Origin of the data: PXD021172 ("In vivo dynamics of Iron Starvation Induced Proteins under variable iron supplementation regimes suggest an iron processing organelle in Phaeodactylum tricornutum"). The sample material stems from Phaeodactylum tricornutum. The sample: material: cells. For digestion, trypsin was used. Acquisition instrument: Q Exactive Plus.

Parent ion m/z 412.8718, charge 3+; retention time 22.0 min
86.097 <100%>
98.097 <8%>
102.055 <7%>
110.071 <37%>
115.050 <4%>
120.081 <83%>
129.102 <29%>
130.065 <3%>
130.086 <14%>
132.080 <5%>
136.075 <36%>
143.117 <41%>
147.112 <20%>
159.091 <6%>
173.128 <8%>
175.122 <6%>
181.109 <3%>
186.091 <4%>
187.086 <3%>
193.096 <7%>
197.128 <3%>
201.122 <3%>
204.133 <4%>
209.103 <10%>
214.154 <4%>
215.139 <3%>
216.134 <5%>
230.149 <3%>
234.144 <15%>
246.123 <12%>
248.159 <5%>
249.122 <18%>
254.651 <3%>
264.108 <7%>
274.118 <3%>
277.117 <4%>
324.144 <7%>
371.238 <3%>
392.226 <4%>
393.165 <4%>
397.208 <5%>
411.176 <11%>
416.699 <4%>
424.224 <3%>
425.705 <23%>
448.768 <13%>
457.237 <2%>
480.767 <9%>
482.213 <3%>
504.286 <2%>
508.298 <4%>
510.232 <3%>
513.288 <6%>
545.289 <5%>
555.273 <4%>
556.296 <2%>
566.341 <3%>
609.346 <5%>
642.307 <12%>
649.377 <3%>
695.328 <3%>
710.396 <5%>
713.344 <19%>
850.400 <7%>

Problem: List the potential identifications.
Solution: {"LSWHASGTYSK": 0.99}

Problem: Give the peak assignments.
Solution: 147.112 y1 +K, 234.144 y2 +S, 397.208 y3 +Y, 555.273 y5 +GT, 642.307 y6 +S, 713.344 y7 +A, 850.400 y8 +H, 425.705 y8^2+, 201.122 b2 +LS, 129.102 y1-H2O, 130.086 y1-NH3, 216.134 y2-H2O, 695.328 y7-H2O, 416.699 y8-H2O^2+, 510.232 y9-NH3^2+, 173.128 a2, 181.109 internal HA-CO, 209.103 internal HA, 246.123 internal SW-CO, 274.118 internal SW, 324.144 internal WH, 393.165 internal SWH-H2O, 411.176 internal SWH, 482.213 internal SWHA, 86.097 L/I immonium, 110.071 H immonium, 136.075 Y immonium, 159.091 W immonium

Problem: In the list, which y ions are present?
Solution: y1, y2, y3, y5, y6, y7 and y8.

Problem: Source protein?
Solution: Cytochrome c peroxidase, mitochondrial (PTTT1_LOCUS30244, A0A8J9S9V9), residues 17 to 27.